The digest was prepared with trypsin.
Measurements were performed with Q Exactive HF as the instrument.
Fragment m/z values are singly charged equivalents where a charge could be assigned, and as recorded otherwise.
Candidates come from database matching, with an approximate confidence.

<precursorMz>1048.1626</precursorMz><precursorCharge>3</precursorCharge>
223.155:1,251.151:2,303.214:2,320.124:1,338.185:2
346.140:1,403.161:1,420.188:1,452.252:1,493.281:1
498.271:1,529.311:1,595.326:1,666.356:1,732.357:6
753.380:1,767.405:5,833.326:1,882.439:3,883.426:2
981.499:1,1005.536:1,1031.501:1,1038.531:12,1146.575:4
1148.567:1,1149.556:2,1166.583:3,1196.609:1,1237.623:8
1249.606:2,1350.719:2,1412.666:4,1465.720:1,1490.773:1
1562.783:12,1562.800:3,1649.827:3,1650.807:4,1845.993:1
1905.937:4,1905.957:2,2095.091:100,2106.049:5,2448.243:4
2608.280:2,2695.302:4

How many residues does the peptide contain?
It has 31 residues.

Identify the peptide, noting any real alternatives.
GFDGASC[Carbamidomethyl]GVSVSIGAQSPDIAQGVDTAYEKR, very strong

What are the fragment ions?
* 1038.531 = y_9
* 1562.783 = y_14
* 1237.623 = y_11
* 2106.049 = y_20
* 767.405 = y_6
* 1146.575 = y_22²⁺
* 2695.302 = y_26
* 2448.243 = y_24
* 1905.937 = y_18
* 1649.827 = y_15
* 1166.583 = y_10
* 882.439 = y_7
* 2608.280 = y_25
* 1149.556 = y_10-NH3
* 1350.719 = y_12
* 303.214 = y_2
* 595.326 = y_4
* 1148.567 = y_10-H2O
* 320.124 = b_3
* 981.499 = y_8
* 666.356 = y_5
* 833.326 = b_9-H2O
* 1465.720 = y_13

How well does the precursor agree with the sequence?
Taking 1048.1630 as the calculated m/z, the error equals -0.4 ppm.

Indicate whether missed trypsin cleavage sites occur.
Total missed: 1 (after K30).

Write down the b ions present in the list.
b3.